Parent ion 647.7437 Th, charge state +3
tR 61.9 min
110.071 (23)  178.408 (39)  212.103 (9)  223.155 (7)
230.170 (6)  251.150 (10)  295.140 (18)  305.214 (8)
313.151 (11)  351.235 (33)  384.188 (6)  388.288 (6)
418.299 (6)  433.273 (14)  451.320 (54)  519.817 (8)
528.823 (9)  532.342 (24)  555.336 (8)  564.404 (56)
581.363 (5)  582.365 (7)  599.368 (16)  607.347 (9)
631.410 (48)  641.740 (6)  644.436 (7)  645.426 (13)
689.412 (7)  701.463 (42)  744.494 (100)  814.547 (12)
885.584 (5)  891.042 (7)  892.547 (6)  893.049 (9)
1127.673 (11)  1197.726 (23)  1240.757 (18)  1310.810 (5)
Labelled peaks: y1+ at 451.320; y2+ at 564.404; y3+ at 701.463; y3++ at 351.235; y4+ at 814.547; y5+ at 885.584; y8+ at 1197.726; y8++ at 599.368; y9+ at 1310.810; b1+ at 433.273; b2+ at 532.342; b3+ at 631.410; b4+ at 744.494; b8+ at 1127.673; b9+ at 1240.757; b10++ at 689.412; p-H2O+++ at 641.740; internal PN at 212.103; internal LH-CO at 223.155; internal LH at 251.150; internal PNT-H2O at 295.140; internal PNT at 313.151; internal PNTA at 384.188; imm. H at 110.071; intact tag at 305.214
Peptide matches:
* [TMTpro]-QVVLPNTALHLK[TMTpro] 0.99
Modified residues: a TMTpro tag on the N-terminus and a TMTpro tag on K12
Chemical formula: C77[13C]14H155N19[15N]4O22
Precursor error: +1.3 ppm
Matched intensity: 80%
Bonds covered: 9 of 11
Organism: Homo sapiens
Measured neutral mass: 1940.209 Da
Order not shown by the fragments: P5-T7

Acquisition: Biological source: Homo sapiens. The sample: strain: HCT116; material: cell lysate; extract: soluble fraction after 48-58 °C heat gradient; multiplexed treatments: water control, O-acetyl-ADP-ribose, ADP-ribose, nicotinamide, NAD, AMP (1 mM each). The digestion used trypsin. Spectra from Orbitrap Fusion Lumos, fragmentation method HCD.